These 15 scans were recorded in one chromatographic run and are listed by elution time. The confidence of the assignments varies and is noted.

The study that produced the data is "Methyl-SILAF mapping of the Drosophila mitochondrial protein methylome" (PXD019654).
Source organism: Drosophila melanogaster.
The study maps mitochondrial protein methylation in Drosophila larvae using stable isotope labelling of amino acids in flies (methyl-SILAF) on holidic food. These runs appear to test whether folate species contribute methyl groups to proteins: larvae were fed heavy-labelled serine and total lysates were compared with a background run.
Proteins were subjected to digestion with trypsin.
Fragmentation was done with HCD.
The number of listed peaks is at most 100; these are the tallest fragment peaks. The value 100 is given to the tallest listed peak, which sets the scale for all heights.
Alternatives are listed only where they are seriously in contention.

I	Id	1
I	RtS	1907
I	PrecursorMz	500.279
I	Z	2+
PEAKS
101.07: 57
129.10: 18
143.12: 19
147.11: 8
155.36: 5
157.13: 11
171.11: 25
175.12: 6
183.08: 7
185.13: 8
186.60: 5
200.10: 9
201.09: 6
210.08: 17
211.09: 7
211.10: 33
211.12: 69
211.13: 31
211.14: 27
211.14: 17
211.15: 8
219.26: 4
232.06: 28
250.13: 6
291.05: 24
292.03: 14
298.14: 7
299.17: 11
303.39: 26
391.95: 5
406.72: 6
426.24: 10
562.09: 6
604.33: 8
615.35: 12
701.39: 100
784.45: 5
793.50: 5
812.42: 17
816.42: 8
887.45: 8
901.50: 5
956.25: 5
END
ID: VAQPAEKEK [0.75]
Peak annotations:
mz,ion
101.07,imm(Q)
129.10,y1-H2O
143.12,a2
147.11,y1
171.11,b2
298.14,int PAE
299.17,b3
406.72,y7-NH3++
426.24,int PAEK
604.33,y5
701.39,y6
812.42,y7-NH3

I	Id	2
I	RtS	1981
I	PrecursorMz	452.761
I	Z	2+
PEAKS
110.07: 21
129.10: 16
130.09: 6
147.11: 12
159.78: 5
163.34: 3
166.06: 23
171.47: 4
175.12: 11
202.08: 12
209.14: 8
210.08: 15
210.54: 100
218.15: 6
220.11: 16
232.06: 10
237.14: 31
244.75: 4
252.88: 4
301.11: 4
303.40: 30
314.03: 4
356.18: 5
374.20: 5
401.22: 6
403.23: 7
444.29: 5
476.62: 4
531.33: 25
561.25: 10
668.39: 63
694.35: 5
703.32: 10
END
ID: VHHSGVIR [0.95]
Elemental formula: C39H65N15O10
Calculated mass: 903.5039 Da
Intensity explained: 37%
Backbone bonds with an ion: 5 of 7
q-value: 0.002
Source protein: GH14121p (Dmel\CG8043, Q9VHN4)
Location: 257-264
Protein's organism: Drosophila melanogaster
Peak annotations:
mz,ion
110.07,imm(H)
175.12,y1
209.14,a2
237.14,b2
356.18,b3-H2O
374.20,b3
403.23,y7++
444.29,y4
531.33,y5
668.39,y6

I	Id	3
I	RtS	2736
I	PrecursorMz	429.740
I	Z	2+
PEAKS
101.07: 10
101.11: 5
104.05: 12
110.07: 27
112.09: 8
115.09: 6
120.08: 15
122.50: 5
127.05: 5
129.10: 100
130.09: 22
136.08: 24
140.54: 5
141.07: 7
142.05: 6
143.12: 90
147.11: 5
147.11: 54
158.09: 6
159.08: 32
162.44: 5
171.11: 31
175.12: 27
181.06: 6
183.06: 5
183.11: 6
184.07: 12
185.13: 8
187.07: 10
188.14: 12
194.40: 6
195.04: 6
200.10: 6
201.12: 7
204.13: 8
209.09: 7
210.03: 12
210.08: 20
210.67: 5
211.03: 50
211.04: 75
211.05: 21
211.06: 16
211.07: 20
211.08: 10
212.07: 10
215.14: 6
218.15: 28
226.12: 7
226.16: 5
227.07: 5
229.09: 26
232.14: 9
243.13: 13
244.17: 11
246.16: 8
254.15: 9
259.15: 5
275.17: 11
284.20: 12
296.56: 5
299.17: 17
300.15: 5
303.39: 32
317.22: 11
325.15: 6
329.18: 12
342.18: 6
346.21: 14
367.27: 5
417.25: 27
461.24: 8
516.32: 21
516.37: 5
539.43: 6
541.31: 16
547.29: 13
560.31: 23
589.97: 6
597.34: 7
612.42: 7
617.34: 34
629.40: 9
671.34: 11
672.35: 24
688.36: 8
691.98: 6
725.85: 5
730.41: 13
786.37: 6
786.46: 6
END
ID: GLINDAQK [0.85]
Elemental formula: C36H63N11O13
Calculated mass: 857.4607 Da
Intensity explained: 28%
Backbone bonds with an ion: 6 of 7
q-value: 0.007
Source protein: U6 snRNA methylphosphate capping enzyme Amus (Amus, Q9VNH1)
Location: 144-151
Protein's organism: Drosophila melanogaster
Peak annotations:
mz,ion
101.07,imm(Q)
101.11,imm(K)
129.10,y1-H2O
130.09,y1-NH3
143.12,a2
147.11,y1
171.11,b2
275.17,y2
284.20,b3
329.18,y3-NH3
346.21,y3
461.24,y4
671.34,y6-NH3
688.36,y6

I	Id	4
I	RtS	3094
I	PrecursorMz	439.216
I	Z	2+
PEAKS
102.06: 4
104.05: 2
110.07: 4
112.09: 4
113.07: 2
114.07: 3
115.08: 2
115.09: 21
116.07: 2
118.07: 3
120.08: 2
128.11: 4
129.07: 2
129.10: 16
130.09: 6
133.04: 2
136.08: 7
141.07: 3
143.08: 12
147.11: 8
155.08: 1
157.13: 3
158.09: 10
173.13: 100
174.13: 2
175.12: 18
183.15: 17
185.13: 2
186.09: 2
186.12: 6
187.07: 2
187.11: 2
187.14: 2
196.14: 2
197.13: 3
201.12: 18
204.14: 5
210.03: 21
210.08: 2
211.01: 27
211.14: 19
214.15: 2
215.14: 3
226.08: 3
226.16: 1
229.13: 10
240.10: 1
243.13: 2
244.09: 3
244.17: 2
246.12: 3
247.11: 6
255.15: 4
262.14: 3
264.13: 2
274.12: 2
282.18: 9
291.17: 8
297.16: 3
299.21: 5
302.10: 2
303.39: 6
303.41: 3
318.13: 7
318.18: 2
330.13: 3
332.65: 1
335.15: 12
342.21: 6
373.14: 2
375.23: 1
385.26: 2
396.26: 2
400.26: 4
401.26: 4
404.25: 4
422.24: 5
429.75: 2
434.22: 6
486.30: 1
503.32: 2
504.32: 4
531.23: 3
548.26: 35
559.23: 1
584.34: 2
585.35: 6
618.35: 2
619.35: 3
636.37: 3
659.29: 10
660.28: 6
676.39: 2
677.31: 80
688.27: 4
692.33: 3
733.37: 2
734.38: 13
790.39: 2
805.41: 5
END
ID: SLENVC[Carbamidomethyl]R [0.98]
Elemental formula: C34H60N12O13S
Calculated mass: 876.4124 Da
Intensity explained: 46%
Backbone bonds with an ion: 6 of 6
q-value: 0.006
Source protein: Small ribosomal subunit protein uS10 (RpS20, P55828)
Location: 33-39
Protein's organism: Drosophila melanogaster
Peak annotations:
mz,ion
102.06,imm(E)
112.09,imm(R-NH3)
133.04,imm(C(cam))
158.09,y1-NH3
173.13,a2
175.12,y1
201.12,b2
215.14,int LE-CO
226.08,int EN-H2O
243.13,int LE
244.09,int EN
318.13,y2-NH3
335.15,y2
434.22,y3
531.23,y4-NH3
548.26,y4
659.29,y5-H2O
660.28,y5-NH3
677.31,y5
790.39,y6
Another precursor seems to contribute: AADDVISGK, charge 2, m/z 438.23; its peaks: b2 143.08, y1 147.11, y2 204.14, y3 291.17, b4 373.14, y4 404.25, y5 503.32, y6 618.35, y7 733.37

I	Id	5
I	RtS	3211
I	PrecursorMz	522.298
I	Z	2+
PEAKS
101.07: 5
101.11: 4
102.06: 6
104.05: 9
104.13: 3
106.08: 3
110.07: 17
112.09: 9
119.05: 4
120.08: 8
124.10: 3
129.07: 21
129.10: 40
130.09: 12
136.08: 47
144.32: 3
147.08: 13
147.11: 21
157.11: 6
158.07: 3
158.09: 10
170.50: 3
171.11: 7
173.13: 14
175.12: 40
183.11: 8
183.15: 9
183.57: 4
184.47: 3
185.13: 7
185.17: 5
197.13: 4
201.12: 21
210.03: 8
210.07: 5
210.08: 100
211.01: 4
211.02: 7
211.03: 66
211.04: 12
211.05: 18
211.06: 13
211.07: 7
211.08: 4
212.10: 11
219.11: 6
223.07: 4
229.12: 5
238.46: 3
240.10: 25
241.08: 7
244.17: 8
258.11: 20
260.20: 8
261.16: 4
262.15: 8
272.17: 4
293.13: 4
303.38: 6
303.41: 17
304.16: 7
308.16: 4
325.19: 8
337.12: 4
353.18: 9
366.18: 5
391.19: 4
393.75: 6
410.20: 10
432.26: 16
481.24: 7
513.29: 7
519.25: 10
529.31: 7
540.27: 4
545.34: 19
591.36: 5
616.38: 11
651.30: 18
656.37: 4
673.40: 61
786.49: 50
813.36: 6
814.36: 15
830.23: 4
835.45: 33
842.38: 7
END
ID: EQLGAIKER [0.99]
Elemental formula: C44H78N14O15
Calculated mass: 1042.5771 Da
Intensity explained: 31%
Backbone bonds with an ion: 7 of 8
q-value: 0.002
Peak annotations:
mz,ion
101.07,imm(Q)
101.11,imm(K)
102.06,a1
112.09,imm(R-NH3)
157.11,y1-H2O
158.09,y1-NH3
175.12,y1
240.10,b2-H2O
241.08,b2-NH3
258.11,b2
304.16,y2
353.18,b3-H2O
393.75,y7++
410.20,b4-H2O
432.26,y3
481.24,b5-H2O
513.29,parent-H2O++
545.34,y4
616.38,y5
656.37,y6-NH3
673.40,y6
786.49,y7

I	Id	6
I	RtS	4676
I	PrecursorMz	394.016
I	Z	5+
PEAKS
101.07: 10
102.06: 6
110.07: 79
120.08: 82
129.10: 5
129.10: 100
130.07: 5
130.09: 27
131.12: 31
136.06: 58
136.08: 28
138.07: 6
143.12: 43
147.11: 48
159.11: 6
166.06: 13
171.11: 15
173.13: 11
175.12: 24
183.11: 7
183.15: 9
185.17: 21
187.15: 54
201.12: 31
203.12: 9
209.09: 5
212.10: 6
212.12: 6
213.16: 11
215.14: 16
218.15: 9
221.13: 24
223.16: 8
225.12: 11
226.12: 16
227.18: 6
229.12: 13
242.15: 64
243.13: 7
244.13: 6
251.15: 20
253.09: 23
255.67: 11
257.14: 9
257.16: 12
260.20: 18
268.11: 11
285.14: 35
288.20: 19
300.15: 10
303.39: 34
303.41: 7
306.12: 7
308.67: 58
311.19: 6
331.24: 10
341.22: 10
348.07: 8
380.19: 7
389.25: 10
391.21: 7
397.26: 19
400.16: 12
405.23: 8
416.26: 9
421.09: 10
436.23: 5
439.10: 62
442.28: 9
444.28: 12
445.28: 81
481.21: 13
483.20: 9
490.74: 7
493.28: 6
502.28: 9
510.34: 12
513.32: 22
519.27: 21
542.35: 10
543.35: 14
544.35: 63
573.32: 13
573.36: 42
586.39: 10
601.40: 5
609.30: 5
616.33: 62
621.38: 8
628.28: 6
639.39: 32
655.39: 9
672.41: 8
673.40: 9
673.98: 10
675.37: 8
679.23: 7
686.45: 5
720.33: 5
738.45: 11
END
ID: TFHDLDKENKVELHLK [0.90]
Elemental formula: C88H140N24O27
Calculated mass: 1965.0320 Da
Intensity explained: 28%
Backbone bonds with an ion: 7 of 15
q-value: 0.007
Source protein: Carboxypeptidase (anon-WO02059370.13, Q9VDT5)
Location: 360-375
Protein's organism: Drosophila melanogaster
Peak annotations:
mz,ion
102.06,imm(E)
110.07,imm(H)
120.08,imm(F)
129.10,y1-H2O
130.09,y1-NH3
147.11,y1
221.13,a2
255.67,y4++
260.20,y2
311.19,y5-H2O++
380.19,int ELH
397.26,y3
400.16,int FHD
481.21,int HDLD
483.20,b4-H2O
493.28,int ELHL
510.34,y4
573.32,y14+++
621.38,y5-H2O
639.39,y5
738.45,y6

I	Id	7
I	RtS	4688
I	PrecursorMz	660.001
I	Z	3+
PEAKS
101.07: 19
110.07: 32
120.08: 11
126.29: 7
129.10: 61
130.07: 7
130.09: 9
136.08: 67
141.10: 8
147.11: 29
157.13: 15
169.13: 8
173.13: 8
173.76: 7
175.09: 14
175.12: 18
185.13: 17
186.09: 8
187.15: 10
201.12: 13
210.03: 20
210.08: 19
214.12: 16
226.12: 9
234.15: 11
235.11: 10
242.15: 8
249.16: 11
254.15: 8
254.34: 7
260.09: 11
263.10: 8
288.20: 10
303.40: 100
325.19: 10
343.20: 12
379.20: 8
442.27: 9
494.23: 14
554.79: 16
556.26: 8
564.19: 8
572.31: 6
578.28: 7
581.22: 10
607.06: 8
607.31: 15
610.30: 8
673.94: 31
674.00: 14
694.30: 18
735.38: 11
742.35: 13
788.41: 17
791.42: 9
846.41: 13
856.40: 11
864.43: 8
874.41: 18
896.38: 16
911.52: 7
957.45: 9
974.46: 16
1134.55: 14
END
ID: KHENTYTLQQQIDMTK [0.90]
Elemental formula: C84H136N24O29S
Calculated mass: 1976.9626 Da
Intensity explained: 36%
Backbone bonds with an ion: 7 of 15
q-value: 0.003
Source protein: GEO07775p1 (Dmel\CG11562, Q9VPN3)
Location: 49-64
Protein's organism: Drosophila melanogaster
Peak annotations:
mz,ion
101.07,imm(Q)
110.07,imm(H)
129.10,y1-H2O
130.09,y1-NH3
136.08,imm(Y)
147.11,y1
325.19,int TLQ-H2O
343.20,int TLQ
379.20,y3
494.23,y4
607.31,y5
610.30,b5
735.38,y6
846.41,y7-NH3
856.40,b7-H2O
874.41,b7
974.46,y8-NH3

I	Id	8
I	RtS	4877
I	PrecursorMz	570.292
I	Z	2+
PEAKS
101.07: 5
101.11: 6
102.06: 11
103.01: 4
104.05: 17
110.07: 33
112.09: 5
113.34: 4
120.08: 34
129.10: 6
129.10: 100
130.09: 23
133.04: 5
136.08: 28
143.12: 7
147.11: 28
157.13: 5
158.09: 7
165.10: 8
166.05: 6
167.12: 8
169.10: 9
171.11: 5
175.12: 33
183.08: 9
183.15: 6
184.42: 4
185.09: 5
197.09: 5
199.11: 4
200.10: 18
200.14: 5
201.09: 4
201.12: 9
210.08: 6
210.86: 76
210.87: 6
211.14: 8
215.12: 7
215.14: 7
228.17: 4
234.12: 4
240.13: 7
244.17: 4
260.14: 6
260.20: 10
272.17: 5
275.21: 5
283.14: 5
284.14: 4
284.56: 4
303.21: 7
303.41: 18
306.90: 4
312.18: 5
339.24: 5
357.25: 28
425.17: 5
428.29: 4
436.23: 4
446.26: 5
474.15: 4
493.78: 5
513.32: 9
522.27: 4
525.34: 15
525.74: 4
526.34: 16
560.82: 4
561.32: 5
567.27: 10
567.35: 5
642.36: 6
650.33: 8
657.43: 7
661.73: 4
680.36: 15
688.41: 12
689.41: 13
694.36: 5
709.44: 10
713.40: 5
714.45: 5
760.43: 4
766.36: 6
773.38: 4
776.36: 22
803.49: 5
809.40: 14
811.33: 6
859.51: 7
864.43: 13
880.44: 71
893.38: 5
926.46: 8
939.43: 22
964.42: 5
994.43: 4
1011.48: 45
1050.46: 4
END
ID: KMAEIMFNR [0.99]
Elemental formula: C49H82N14O13S2
Calculated mass: 1138.5627 Da
Intensity explained: 25%
Backbone bonds with an ion: 7 of 8
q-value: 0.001
Source protein: LD27406p (Dmel\CG8531, Q7K0W1)
Location: 54-62
Protein's organism: Drosophila melanogaster
Peak annotations:
mz,ion
101.11,a1
102.06,imm(E)
104.05,imm(M)
112.09,imm(R-NH3)
120.08,imm(F)
158.09,y1-NH3
175.12,y1
260.14,b2
284.14,y4++
436.23,y3
567.27,y4
680.36,y5
809.40,y6
880.44,y7
1011.48,y8

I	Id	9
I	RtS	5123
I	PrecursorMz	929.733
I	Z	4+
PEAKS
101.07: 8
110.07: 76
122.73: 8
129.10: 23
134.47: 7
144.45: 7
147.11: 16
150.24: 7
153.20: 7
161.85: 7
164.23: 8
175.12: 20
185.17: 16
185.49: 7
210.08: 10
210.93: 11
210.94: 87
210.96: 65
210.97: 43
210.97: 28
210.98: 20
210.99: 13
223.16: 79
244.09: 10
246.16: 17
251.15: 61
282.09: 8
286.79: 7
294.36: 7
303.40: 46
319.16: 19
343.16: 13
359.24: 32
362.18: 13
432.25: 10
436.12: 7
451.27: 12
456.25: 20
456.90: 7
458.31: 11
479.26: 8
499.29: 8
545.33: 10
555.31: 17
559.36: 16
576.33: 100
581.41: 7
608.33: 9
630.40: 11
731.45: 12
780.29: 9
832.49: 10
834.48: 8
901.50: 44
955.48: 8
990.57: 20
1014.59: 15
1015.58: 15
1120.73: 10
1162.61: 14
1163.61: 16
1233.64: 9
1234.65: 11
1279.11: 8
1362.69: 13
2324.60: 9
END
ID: no confident match

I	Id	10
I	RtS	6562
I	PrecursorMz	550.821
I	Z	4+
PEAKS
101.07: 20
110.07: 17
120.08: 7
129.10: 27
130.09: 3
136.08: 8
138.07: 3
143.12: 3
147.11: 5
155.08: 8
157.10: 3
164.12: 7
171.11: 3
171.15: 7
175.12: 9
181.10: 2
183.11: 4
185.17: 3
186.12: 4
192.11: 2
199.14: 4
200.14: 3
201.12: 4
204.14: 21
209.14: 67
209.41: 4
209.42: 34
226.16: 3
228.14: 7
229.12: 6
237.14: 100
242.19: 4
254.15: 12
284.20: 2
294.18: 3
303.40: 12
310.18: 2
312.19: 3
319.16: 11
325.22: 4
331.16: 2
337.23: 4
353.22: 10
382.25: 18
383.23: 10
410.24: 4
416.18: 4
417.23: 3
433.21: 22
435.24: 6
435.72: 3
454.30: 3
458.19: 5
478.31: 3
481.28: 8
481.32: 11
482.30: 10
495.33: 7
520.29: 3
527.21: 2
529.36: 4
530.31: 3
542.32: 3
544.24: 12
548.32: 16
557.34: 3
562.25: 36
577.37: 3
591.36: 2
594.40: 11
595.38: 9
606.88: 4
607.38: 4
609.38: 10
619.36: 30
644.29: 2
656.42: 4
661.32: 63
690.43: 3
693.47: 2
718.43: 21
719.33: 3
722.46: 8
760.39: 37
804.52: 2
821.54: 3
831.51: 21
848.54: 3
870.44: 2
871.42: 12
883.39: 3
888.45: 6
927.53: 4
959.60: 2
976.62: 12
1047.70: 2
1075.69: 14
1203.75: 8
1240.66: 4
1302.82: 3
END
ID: unidentified

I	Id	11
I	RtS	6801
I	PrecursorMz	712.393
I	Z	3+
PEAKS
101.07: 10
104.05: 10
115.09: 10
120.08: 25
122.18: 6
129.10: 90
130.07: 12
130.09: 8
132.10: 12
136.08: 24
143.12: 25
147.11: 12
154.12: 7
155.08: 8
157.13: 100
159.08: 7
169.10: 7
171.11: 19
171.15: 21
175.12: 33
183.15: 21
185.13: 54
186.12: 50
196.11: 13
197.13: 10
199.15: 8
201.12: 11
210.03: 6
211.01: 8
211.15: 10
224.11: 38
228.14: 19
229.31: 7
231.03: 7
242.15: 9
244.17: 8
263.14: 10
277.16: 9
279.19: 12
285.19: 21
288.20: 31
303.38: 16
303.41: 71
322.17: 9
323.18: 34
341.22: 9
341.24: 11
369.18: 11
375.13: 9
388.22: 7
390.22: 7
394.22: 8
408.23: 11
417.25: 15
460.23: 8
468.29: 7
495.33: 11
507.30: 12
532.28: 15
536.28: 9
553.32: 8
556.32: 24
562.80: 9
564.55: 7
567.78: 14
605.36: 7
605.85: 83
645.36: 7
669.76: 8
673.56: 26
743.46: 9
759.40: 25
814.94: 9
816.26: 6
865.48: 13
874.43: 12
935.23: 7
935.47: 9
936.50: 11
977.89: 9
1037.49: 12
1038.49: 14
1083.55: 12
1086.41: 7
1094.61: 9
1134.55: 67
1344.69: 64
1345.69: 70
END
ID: unknown

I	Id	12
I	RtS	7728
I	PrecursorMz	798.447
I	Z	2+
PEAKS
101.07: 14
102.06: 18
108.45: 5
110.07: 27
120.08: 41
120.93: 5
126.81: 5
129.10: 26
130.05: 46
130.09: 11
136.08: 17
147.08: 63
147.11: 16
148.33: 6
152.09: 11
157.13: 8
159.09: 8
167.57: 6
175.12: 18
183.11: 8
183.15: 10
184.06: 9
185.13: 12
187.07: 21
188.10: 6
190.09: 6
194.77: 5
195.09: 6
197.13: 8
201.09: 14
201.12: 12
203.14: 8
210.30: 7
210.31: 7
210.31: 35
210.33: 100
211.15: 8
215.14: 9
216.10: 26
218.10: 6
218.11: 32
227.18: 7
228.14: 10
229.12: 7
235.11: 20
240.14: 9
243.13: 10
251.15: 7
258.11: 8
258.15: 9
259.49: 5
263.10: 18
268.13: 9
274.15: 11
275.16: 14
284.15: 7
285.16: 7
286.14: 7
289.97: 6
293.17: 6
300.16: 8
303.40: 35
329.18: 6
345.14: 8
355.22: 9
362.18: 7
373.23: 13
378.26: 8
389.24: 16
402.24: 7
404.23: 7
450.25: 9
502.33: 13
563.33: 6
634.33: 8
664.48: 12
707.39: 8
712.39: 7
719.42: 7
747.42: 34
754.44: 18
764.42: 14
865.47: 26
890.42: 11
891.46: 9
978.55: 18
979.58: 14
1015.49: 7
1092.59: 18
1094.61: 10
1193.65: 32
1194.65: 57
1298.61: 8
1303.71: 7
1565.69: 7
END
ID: unknown

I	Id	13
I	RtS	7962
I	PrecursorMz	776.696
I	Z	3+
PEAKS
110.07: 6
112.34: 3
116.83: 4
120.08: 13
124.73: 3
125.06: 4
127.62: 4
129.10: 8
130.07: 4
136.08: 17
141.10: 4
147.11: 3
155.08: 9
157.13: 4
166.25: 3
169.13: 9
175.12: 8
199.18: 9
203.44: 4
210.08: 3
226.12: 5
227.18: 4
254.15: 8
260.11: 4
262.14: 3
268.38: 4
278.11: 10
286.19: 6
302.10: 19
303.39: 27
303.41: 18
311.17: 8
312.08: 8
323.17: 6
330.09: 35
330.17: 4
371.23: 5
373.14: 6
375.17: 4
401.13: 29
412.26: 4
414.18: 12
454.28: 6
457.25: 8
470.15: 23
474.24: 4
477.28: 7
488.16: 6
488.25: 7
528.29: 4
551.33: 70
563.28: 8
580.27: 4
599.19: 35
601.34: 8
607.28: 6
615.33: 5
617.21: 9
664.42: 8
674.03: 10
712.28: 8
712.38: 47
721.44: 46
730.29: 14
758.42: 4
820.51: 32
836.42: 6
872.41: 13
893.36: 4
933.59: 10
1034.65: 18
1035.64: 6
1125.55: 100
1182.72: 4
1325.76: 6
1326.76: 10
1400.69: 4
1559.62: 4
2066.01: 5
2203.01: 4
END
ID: none found

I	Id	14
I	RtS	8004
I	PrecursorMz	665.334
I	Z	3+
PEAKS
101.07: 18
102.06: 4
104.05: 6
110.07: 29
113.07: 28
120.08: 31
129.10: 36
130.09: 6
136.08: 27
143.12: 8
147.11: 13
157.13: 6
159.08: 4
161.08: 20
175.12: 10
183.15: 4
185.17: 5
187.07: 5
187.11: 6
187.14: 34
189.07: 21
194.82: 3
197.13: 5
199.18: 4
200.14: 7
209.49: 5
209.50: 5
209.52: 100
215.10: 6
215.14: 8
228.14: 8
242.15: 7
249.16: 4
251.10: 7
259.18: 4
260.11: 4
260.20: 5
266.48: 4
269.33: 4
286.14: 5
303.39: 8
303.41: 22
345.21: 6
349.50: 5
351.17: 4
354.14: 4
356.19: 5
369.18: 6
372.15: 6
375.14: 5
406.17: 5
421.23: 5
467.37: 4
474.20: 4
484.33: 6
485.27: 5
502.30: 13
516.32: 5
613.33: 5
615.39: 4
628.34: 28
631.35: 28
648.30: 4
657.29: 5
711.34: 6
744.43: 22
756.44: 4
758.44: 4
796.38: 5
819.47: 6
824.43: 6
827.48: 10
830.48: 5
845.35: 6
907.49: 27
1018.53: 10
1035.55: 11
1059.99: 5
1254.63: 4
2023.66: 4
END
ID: no reliable match

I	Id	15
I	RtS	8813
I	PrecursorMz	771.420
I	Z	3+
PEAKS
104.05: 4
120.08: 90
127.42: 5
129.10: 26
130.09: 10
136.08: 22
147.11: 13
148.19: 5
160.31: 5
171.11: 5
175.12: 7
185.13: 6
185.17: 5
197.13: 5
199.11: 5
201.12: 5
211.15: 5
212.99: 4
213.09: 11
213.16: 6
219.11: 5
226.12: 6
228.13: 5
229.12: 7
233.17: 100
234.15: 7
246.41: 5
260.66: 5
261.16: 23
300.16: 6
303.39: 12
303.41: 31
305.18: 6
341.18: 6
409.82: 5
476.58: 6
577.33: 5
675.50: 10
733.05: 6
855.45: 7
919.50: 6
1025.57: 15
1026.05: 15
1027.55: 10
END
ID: no confident match